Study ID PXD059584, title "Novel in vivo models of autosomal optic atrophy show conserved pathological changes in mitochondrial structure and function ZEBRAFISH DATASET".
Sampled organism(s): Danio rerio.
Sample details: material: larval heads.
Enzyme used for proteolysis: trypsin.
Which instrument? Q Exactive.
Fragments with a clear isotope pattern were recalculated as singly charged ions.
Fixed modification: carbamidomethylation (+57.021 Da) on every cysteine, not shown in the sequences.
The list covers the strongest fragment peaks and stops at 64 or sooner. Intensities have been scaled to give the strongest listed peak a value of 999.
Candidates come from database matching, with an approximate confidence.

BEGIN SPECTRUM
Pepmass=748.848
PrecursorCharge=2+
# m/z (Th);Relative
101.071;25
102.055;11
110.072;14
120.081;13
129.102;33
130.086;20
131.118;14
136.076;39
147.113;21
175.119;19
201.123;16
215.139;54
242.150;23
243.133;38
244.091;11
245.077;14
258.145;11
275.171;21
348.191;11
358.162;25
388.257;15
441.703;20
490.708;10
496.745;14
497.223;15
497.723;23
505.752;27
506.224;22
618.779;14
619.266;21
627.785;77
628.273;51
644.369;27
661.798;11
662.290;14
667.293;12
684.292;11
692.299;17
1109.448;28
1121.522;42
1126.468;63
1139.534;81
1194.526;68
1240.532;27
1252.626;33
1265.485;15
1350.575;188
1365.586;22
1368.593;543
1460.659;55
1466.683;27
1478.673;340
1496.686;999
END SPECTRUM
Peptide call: IEDEQSLGAQLQK with a calcium ion in place of two protons (+37.947 Da); the site is not settled, probable, 90%
Fragment assignments: y1+ (147.113); y2+ (275.171); y3+ (388.257); y6+ (644.369); y10+ (1139.534); y11++ (627.785); y12++ (692.299); b2+ (243.133); b3+ (358.162); b10+ (1109.448); b12+ (1350.575); y1-H2O+ (129.102); y1-NH3+ (130.086); y2-NH3+ (258.145); y10-H2O+ (1121.522); y11-H2O++ (618.779); y11-NH3++ (619.266); y12-H2O+ (1365.586); a2+ (215.139); parent+ (1496.686); internal LGA (242.150); imm. Q (101.071); imm. E (102.055)